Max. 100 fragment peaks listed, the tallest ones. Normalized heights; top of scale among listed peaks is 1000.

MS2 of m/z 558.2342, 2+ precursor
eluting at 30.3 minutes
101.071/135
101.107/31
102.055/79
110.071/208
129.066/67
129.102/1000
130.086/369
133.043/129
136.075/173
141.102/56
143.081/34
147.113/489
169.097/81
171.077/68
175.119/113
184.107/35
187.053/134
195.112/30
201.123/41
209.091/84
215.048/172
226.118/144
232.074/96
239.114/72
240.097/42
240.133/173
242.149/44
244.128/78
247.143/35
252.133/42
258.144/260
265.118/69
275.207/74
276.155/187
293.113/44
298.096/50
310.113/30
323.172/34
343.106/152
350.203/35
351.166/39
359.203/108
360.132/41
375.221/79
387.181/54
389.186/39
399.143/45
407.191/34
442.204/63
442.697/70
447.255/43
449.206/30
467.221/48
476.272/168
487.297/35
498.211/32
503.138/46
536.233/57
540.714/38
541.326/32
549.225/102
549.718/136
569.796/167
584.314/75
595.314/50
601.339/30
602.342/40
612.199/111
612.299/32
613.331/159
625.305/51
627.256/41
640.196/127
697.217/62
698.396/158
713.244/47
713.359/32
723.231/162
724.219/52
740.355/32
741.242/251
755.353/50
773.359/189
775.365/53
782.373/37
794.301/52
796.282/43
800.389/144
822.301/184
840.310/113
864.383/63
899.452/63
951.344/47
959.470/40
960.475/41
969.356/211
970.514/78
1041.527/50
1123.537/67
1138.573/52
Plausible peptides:
  C(+57.02)AQ(-17.03)C(+57.02)HTVEK (fair)
Annotation: 101.11 imm. K | 102.06 imm. E | 110.07 imm. H | 129.10 y1-H2O | 130.09 y1-NH3 | 133.04 a1 | 147.11 y1 | 201.12 int TV | 232.07 b2 | 239.11 int HT | 258.14 y2-H2O | 276.16 y2 | 298.10 int C(+57.02)H | 343.11 b3 | 375.22 y3 | 387.18 y6++ | 399.14 int C(+57.02)HT | 442.70 y7++ | 467.22 int HTVE | 476.27 y4 | 498.21 int C(+57.02)HTV | 503.14 b4 | 549.23 precursor-H2O++ | 549.72 precursor-NH3++ | 595.31 y5-H2O | 612.20 a5 | 613.33 y5 | 640.20 b5 | 713.24 a6 | 723.23 b6-H2O | 724.22 b6-NH3 | 741.24 b6 | 755.35 y6-H2O | 773.36 y6 | 822.30 b7-H2O | 840.31 b7 | 951.34 b8-H2O | 969.36 b8

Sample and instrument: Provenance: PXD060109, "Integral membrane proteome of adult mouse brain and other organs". Biological source: Mus musculus. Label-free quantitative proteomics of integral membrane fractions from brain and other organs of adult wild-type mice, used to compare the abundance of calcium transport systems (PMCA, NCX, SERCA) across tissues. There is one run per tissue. Sample details: genotype: wild type; material: bladder; extract: integral membrane fraction (carbonate-extracted); time: adult. Protease used: trypsin.